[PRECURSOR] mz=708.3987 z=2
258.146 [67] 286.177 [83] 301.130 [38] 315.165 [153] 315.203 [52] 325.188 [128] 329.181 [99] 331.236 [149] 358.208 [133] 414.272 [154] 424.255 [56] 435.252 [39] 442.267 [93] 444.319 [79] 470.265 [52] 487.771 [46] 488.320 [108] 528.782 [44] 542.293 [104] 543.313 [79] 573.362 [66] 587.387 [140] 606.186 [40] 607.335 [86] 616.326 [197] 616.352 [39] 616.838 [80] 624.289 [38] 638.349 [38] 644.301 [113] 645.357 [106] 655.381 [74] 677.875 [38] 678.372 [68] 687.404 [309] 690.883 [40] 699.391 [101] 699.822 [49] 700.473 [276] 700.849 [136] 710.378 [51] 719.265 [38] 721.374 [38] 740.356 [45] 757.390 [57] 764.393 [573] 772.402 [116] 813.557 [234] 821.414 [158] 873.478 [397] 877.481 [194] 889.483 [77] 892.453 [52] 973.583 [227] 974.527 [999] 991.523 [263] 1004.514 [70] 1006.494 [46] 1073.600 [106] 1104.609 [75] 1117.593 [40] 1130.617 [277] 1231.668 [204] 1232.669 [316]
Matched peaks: 331.24 y3 +LAK | 444.32 y4 +I | 573.36 y5 +E | 687.40 y6 +N | 873.48 y7 +W | 974.53 y8 +T | 487.77 y8^2 | 1073.60 y9 +V | 1130.62 y10 +G | 1231.67 y11 +T | 286.18 b3 +AIT | 442.27 b5 +GV | 543.31 b6 +T | 528.78 y9-NH3^2 | 607.34 y11-H2O^2 | 325.19 b4-H2O | 424.26 b5-H2O | 414.27 a5 | 699.39 prec-H2O^2 | 258.15 int(TGV) | 301.13 int(WN) | 470.27 int(NEIL)
First choice: AITGVTWNEILAK
Conf.: secure, 99%
Could also be: none
Chemical formula: C65H106N16O19; Monoisotopic mass: 1414.7820 Da; Mass error: +0.6 ppm

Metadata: The sample under study is from Adineta vaga. Experimental condition: material: whole animal soluble protein extract. Proteolysis was carried out with trypsin. Measured on timsTOF Pro.